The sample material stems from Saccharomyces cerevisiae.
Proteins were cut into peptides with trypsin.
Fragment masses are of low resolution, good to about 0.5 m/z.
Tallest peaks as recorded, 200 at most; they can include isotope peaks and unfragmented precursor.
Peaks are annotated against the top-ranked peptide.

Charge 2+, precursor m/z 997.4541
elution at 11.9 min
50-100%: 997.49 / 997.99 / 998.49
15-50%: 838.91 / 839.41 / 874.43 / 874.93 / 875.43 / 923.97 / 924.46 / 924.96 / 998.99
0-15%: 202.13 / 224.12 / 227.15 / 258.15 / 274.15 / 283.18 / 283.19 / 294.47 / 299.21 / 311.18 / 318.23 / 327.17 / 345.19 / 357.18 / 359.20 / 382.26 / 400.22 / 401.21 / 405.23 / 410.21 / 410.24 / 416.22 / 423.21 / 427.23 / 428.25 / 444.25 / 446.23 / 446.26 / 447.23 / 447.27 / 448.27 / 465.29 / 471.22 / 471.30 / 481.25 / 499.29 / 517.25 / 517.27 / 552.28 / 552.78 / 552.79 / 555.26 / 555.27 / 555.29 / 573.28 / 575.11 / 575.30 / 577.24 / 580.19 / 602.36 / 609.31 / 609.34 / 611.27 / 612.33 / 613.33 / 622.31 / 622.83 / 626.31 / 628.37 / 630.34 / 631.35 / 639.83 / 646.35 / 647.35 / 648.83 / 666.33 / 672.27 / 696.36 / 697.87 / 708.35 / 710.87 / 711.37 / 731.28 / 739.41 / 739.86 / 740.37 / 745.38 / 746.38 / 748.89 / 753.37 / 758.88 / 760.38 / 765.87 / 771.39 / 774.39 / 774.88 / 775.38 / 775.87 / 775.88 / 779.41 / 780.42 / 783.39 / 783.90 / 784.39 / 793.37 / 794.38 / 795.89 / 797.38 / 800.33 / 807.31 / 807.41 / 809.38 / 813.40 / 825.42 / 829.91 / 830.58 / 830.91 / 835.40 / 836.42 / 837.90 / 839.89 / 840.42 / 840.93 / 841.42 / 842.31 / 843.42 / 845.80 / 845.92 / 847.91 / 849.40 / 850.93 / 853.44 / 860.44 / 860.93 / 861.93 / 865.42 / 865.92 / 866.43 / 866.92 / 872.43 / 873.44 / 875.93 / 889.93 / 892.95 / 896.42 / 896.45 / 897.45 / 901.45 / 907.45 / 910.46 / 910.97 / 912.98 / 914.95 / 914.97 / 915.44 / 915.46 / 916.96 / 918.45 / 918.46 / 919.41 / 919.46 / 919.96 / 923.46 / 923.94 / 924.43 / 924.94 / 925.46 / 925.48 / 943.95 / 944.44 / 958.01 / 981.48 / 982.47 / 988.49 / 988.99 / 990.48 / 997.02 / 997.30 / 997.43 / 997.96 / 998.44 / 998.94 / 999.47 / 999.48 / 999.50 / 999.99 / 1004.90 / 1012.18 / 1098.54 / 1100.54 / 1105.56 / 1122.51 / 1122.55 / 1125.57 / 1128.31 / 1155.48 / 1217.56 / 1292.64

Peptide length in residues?
Number of residues: 19.

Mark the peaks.
y3 318.23
y5 575.30
y6 646.35
y7 775.38
y8 872.43
y10 1098.54
b4 345.19
b6 517.27
b7 630.34
b9 896.45
b11 1122.55
b16++ 838.91
b17++ 874.43
b18++ 923.97
b4-H2O 327.17
b6-H2O 499.29
y4 or b5 446.26
prec-H2O++ 988.49
b7 iso1 631.35
y6 iso1 647.35
y8 iso1 873.44

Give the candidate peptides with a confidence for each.
ASGETAIHEPEPEAEQAVE - 99%

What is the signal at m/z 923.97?
The peak at m/z 923.97 is assigned to b18++, which represents the first 18 residues (ASGETAIHEPEPEAEQAV), charge 2+.

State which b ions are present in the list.
b4, b6, b7, b9, b11, b16, b17 and b18.

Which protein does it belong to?
30 kDa heat shock protein (HSP30, P25619), residues 311 to 329.